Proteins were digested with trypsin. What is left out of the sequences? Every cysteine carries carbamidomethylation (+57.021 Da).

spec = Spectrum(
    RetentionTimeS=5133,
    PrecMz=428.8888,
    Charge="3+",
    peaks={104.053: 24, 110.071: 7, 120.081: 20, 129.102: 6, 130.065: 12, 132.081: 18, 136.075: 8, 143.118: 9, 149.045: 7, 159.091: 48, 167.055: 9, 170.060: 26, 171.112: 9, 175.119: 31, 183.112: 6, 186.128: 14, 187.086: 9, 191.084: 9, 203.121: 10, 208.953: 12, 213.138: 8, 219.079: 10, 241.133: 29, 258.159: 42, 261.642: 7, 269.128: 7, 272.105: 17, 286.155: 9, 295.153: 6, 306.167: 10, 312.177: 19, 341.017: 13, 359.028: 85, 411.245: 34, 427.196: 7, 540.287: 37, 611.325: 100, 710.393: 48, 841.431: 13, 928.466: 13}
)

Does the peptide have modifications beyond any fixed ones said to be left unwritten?
No.

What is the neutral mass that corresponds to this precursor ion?
The expression (m/z − 1.00728) × 3 evaluates to 1283.645 Da.

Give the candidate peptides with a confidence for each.
WVASMVAEVHR, very strong, 99%

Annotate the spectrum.
175.119: y(1) +R
312.177: y(2) +H
411.245: y(3) +V
540.287: y(4) +E
611.325: y(5) +A
306.167: y(5)++
710.393: y(6) +V
841.431: y(7) +M
928.466: y(8) +S
286.155: b(2) +WV
295.153: y(2)-NH3
261.642: y(4)-H2O++
258.159: a(2)
143.118: internal VA-CO
171.112: internal VA
191.084: internal SM-CO
219.079: internal SM
104.053: immonium M
110.071: immonium H
159.091: immonium W

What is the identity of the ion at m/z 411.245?
The peak at m/z 411.245 is y(3): the last 3 residues (VHR), charge 1+.

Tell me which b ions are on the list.
b2.

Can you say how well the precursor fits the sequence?
Theory gives m/z 428.8888; the error is then +0.1 ppm.

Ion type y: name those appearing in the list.
y1, y2, y3, y4, y5, y6, y7 and y8.